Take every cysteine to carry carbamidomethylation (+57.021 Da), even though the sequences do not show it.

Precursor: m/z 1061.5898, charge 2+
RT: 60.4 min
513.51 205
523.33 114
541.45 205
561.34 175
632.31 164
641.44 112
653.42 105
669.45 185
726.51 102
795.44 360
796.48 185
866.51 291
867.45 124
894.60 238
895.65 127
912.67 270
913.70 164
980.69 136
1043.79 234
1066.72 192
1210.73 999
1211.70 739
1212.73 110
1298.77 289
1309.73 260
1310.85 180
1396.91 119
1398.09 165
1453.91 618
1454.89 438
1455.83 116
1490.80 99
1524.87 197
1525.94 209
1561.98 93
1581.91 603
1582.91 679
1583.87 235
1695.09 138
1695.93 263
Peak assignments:
* 561.34 = y4
* 632.31 = y5 +A
* 795.44 = y6 +Y
* 866.51 = y7 +A
* 1066.72 = y9 +SL
* 1210.73 = y11 +GS
* 1309.73 = y12 +V
* 1396.91 = y13 +S
* 1453.91 = y14 +G
* 1524.87 = y15 +A
* 1581.91 = y16 +G
* 1695.09 = y17 +I
* 541.45 = b5
* 669.45 = b7 +GA
* 726.51 = b8 +G
* 912.67 = b10 +SV
* 1490.80 = b16
* 1561.98 = b17 +A
* 523.33 = b5-H2O
* 894.60 = b10-H2O
* 513.51 = a5
* 641.44 = a7
* 867.45 = y7 isotope
* 913.70 = b10 isotope
* 1211.70 = y11 isotope
* 1454.89 = y14 isotope
* 1525.94 = y15 isotope
* 1582.91 = y16 isotope
Putative peptide: KISVIGAGSVGSSLAYACLIR - very strong
PTMs: only the fixed ones | Calculated mass: 2121.1616 Da | Matched intensity: 79% | Cleavages seen: 12 of 20 | Precursor neutral mass: 2121.165 Da | Order not fixed by the main ion series: K1-V4, G11-S12, S13-L14, C18-R21

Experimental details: Sample origin: Cutibacterium granulosum DSM 20700. The enzyme used for digestion was trypsin. MS instrument: Orbitrap Fusion Lumos | fragmentation: CID. Fragments were measured at unit resolution, so match them within 0.5 m/z.